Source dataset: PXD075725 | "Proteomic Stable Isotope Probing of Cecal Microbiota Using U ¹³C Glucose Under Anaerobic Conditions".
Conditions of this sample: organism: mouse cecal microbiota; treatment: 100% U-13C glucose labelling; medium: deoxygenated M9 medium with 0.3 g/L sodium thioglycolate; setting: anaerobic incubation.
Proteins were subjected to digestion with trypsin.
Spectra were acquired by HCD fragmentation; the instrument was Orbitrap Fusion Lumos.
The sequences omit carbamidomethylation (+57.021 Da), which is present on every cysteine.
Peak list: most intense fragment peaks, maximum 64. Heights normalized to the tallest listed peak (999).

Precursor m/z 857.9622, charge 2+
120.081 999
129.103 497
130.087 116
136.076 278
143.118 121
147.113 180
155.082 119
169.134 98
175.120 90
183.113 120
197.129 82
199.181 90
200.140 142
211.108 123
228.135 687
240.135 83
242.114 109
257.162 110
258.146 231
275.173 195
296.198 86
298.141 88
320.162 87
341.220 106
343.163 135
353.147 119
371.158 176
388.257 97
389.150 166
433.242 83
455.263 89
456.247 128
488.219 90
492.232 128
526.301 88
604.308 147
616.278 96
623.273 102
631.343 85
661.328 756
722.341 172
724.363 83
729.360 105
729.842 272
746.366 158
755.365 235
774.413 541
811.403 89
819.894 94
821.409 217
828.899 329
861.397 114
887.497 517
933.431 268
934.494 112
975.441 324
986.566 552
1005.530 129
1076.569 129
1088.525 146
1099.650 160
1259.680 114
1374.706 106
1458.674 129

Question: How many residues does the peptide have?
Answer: Length: 16 residues.

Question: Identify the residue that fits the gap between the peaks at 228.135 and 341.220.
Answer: The spacing comes out at 113.085. That corresponds to leucine or isoleucine (L/I), residue mass 113.084.

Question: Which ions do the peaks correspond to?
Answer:
129.103,y1-H2O
130.087,y1-NH3
147.113,y1
200.140,a2
211.108,b2-NH3
228.135,b2
257.162,y2-H2O
258.146,y2-NH3
275.173,y2
341.220,b3
343.163,int NLD
389.150,int LDC
433.242,y4
456.247,b4
488.219,int DCIV
604.308,y6
616.278,b5
661.328,y7
729.360,b6
774.413,y8
811.403,b7-NH3
887.497,y9
986.566,y10
1099.650,y11
1259.680,y12
1374.706,y13

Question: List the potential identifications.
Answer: {"LNLDCIVILGGNGTQK": "very strong"}

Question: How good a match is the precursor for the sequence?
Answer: The error is +0.9 ppm relative to the theoretical m/z of 857.9615.

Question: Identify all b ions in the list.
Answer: b2, b3, b4, b5 and b6.